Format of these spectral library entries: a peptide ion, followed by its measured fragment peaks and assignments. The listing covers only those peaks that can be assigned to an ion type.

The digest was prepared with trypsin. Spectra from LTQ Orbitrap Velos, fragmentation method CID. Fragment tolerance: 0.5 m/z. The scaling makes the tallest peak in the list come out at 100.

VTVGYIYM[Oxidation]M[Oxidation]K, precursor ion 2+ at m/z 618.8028
441.12 20 y3
502.30 18 b5-H2O
518.79 100 y8^2+
520.28 15 b5
569.42 13 y9^2+
604.30 51 y4
605.26 13 y4 isotope
609.83 36 precursor-H2O^2+
717.37 45 y5
718.38 12 y5 isotope
880.48 25 y6
937.47 55 y7
938.45 21 y7 isotope
1036.51 32 y8
1037.48 14 y8 isotope
Confidence: secure, 99%

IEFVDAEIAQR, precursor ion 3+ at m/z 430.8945
175.15 4 y1
244.20 35 y4^2+
303.17 26 y2
308.74 5 y5^2+
338.24 8 b6^2+
374.23 100 y3
375.22 12 y3 isotope
402.77 34 b7^2+
450.35 7 b8-H2O^2+
459.37 50 b8^2+
487.33 42 y4
494.91 33 b9^2+
524.93 14 y9^2+
604.34 11 b5
675.37 17 b6
676.42 4 b6 isotope
786.37 8 b7-H2O
804.36 73 b7
805.40 19 b7 isotope
917.58 6 b8
Confidence: secure, 99%